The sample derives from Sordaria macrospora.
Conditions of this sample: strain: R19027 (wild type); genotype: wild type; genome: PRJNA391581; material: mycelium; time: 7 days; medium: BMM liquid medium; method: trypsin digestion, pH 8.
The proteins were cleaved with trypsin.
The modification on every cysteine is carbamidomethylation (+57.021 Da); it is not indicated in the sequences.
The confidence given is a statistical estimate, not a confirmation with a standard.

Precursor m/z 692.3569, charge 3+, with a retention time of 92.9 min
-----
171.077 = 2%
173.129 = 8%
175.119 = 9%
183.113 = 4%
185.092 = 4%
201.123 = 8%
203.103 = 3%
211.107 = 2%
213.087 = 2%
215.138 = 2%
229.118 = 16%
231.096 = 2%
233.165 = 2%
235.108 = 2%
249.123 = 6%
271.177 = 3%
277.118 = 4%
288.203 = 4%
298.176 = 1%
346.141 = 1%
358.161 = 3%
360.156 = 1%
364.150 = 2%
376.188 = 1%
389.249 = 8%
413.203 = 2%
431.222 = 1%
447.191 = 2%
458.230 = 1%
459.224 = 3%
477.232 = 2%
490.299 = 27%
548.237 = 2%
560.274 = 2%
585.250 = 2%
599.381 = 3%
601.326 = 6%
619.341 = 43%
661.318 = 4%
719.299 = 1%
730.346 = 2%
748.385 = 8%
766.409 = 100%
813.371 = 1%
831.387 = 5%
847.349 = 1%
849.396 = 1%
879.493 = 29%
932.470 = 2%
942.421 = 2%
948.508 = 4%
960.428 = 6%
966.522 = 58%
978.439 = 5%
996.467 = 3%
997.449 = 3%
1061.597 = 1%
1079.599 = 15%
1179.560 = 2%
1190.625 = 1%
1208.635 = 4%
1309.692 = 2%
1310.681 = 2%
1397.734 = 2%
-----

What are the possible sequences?
IDFTTTSTEISLFETTIR
Confidence: 99%

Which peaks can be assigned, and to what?
175.119 is y1, 288.203 is y2, 389.249 is y3, 490.299 is y4, 619.341 is y5, 766.409 is y6, 879.493 is y7, 966.522 is y8, 1079.599 is y9, 1208.635 is y10, 1309.692 is y11, 229.118 is b2, 376.188 is b3, 477.232 is b4, 996.467 is b9, 271.177 is y2-NH3, 601.326 is y5-H2O, 748.385 is y6-H2O, 948.508 is y8-H2O, 1061.597 is y9-H2O, 1190.625 is y10-H2O, 211.107 is b2-H2O, 459.224 is b4-H2O, 560.274 is b5-H2O, 661.318 is b6-H2O, 849.396 is b8-H2O, 978.439 is b9-H2O, 201.123 is a2, 185.092 is int(TT-H2O), 203.103 is int(TT), 213.087 is int(TE-H2O), 215.138 is int(TI), 231.096 is int(TE), 249.123 is int(FT), 277.118 is int(FE), 346.141 is int(DFT-H2O), 364.150 is int(DFT)

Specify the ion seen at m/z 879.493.
m/z 879.493, ion y7, the last 7 residues (LFETTIR), charge 1+.

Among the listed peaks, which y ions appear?
y1, y2, y3, y4, y5, y6, y7, y8, y9, y10 and y11.

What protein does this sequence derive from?
alpha-1,2-Mannosidase (SMACR_03884, A0A8S8ZS51), residues 141 to 158.

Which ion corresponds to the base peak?
The ion y6 accounts for m/z 766.409: the last 6 residues (FETTIR), charge 1+.